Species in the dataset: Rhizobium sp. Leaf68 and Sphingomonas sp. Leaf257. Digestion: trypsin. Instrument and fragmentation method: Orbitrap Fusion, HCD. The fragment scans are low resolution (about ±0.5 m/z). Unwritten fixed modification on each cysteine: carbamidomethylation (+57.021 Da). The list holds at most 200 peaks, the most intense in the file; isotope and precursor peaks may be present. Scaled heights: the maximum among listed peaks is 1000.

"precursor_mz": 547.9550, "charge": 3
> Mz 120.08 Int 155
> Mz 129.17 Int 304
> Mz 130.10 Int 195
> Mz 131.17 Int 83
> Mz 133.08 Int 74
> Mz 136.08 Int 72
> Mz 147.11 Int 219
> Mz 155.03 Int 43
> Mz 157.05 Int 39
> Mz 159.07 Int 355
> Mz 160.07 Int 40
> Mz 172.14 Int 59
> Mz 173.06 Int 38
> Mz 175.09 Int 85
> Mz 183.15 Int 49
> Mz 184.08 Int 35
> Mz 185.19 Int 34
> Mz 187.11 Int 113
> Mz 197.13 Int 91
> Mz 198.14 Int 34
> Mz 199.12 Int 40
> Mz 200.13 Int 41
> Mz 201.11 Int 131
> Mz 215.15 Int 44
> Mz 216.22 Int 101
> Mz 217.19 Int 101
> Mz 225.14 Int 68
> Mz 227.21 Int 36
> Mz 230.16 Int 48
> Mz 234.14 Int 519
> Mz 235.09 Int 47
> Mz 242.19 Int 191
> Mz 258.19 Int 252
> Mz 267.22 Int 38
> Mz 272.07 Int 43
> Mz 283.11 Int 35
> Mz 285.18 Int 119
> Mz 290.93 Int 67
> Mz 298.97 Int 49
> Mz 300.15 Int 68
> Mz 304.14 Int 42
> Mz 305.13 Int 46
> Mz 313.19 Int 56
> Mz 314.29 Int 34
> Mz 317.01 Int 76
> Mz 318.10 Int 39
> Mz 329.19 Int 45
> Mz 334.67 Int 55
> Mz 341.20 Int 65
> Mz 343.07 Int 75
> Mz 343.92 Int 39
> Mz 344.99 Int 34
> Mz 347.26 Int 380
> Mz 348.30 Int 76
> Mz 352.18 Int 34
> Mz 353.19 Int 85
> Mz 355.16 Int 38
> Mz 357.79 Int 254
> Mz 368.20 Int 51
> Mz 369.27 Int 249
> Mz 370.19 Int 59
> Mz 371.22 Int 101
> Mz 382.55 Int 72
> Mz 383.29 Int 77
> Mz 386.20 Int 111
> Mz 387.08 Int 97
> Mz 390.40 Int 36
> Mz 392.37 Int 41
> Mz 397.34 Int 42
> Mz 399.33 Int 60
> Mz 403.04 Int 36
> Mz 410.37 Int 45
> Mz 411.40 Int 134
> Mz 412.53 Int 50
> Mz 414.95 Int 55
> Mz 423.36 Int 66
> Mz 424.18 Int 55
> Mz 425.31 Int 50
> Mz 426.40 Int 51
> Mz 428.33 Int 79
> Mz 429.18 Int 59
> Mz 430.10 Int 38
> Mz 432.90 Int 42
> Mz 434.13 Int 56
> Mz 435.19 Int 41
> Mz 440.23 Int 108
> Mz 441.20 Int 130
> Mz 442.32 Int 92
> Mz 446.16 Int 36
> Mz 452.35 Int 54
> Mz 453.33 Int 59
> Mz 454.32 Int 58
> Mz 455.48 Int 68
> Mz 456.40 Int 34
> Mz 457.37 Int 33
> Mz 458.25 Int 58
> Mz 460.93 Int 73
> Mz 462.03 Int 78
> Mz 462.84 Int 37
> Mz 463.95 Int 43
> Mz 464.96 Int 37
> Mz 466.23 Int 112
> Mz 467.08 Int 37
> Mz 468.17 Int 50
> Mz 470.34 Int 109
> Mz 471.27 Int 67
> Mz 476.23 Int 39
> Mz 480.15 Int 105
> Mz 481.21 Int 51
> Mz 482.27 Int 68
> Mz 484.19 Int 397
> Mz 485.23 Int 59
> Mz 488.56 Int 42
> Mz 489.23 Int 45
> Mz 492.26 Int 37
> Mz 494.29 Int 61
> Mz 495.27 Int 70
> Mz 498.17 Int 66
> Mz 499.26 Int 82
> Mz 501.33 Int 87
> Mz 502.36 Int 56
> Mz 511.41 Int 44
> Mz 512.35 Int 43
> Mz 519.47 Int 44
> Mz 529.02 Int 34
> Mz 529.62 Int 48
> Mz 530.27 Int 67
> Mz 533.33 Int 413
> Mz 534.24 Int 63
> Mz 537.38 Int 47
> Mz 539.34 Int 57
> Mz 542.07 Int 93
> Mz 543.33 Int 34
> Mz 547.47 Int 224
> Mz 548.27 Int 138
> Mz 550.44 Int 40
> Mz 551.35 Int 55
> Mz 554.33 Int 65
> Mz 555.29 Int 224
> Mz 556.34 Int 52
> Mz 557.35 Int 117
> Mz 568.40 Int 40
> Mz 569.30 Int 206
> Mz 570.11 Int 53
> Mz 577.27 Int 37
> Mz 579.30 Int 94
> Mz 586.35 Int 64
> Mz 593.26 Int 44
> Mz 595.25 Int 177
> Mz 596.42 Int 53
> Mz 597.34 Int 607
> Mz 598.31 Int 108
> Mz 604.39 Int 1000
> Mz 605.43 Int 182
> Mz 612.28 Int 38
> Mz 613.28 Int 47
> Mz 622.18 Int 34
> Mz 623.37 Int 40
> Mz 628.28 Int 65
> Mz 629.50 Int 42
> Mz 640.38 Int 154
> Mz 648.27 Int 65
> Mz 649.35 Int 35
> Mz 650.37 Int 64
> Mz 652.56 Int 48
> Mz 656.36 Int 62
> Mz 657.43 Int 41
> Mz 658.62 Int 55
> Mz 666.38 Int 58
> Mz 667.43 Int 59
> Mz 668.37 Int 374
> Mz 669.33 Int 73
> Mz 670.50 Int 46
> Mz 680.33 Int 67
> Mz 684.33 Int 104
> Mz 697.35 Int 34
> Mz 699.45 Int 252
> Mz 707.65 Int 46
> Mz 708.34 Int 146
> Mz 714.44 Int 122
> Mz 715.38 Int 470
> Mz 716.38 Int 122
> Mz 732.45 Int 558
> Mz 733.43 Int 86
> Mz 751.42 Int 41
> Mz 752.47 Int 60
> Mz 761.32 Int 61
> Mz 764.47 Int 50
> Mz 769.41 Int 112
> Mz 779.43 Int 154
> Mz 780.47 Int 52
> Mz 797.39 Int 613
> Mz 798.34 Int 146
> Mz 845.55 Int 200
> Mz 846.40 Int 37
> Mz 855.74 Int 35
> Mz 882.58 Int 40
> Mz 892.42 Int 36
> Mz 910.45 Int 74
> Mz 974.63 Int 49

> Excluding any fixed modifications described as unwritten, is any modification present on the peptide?
Yes. On the peptide: cyclisation to pyroglutamate on the N-terminus.

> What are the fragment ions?
y1 at 147.11, y2 at 234.14, y3 at 347.26, y4 at 533.33, y5 at 604.39, y6 at 732.45, y7 at 845.55, y8 at 974.63, b3 at 369.27, b4 at 484.19, b5 at 597.34, b6 at 668.37, b7 at 797.39, b8 at 910.45, b10^2 at 555.29, y1-H2O at 129.17, y6-H2O at 714.44, y6-NH3 at 715.38, b4-H2O at 466.23, b5-H2O at 579.30, b7-H2O at 779.43, a5 at 569.30, precursor-H2O^3 at 542.07, immonium W at 159.07, b3 13C at 370.19, b4-H2O 13C at 467.08, b4 13C at 485.23, y4 13C at 534.24, b5 13C at 598.31, y5 13C at 605.43, b6 13C at 669.33, y6-NH3 13C at 716.38, y6 13C at 733.43, b7-H2O 13C at 780.47, b7 13C at 798.34, y7 13C at 846.40

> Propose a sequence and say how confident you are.
[Gln->pyro-Glu]-QEKDIAELQAWLSK (0.99)

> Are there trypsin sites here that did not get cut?
Cleavage was missed after K3, for a total of 1.